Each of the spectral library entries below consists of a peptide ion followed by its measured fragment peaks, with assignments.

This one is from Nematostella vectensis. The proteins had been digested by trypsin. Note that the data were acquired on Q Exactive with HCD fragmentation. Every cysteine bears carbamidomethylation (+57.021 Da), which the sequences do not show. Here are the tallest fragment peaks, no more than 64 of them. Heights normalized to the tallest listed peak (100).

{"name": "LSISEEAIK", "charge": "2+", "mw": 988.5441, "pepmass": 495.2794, "peaks": [[86.10, 100, "L/I immonium"], [187.14, 21], [173.13, 17, "a2"], [201.12, 16, "b2"], [676.35, 12, "y6"], [70.07, 11], [72.08, 10], [120.08, 10], [129.10, 9, "y1-H2O"], [73.72, 9], [789.43, 8, "y7"], [147.11, 8, "y1"], [136.08, 7], [84.08, 7, "K-NH3 immonium"], [199.18, 7], [110.07, 6], [876.47, 6, "y8"], [84.04, 6, "E-H2O immonium"], [215.14, 6], [775.46, 6], [101.07, 6], [764.43, 5], [417.16, 5, "internal SEEA"], [130.09, 4, "y1-NH3"], [183.11, 3, "b2-H2O"], [86.10, 2], [175.12, 2], [102.06, 2, "E immonium"], [185.17, 2], [73.73, 2], [74.06, 2], [575.33, 2], [217.08, 2, "internal SE"], [186.12, 2], [394.18, 2], [73.73, 2], [155.12, 2], [73.72, 1], [73.73, 1], [589.32, 1, "y5"], [696.44, 1], [395.22, 1, "y7++"], [69.07, 1], [296.20, 1, "b3-H2O"], [219.15, 1], [97.94, 1], [584.56, 1], [171.11, 1], [147.88, 1], [200.14, 1], [227.18, 1], [460.27, 1, "y4"]]}
How sure: very strong, 99%

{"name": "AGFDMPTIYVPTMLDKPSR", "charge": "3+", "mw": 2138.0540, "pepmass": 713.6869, "peaks": [[1044.55, 100, "y9"], [522.78, 25, "y9++"], [487.30, 23, "y4"], [475.25, 23, "internal PTIY"], [233.16, 23], [391.16, 21, "b4"], [809.44, 21, "y14++"], [1143.61, 18, "y10"], [446.20, 18], [1306.68, 18, "y11"], [1036.58, 17], [937.51, 17], [574.32, 17, "internal PTIYV"], [294.18, 16, "internal PTI-H2O"], [181.10, 15], [429.18, 15], [312.19, 14, "internal PTI"], [276.13, 14, "b3"], [199.11, 14], [249.16, 13], [277.16, 13], [147.11, 13], [573.82, 12], [263.10, 12], [320.12, 11, "internal GFD"], [1164.63, 11], [389.22, 10], [447.26, 10], [261.16, 10], [175.09, 10], [936.51, 9], [948.52, 9], [808.47, 9], [331.23, 9], [665.04, 8], [359.20, 8, "y3"], [331.14, 8], [171.11, 8], [175.12, 8, "y1"], [807.46, 7], [167.08, 7], [522.20, 7, "b5"], [244.17, 7], [847.46, 7], [260.20, 7], [855.95, 6], [460.28, 6], [556.31, 6], [602.32, 6, "y5"], [169.10, 6], [792.44, 6], [200.14, 6], [546.33, 6], [203.08, 6], [572.31, 6, "y10++"], [832.94, 6], [932.50, 6], [316.16, 6], [245.13, 6], [215.14, 6], [183.11, 6], [314.15, 5], [791.94, 5], [664.71, 5]]}
How sure: strong, 90%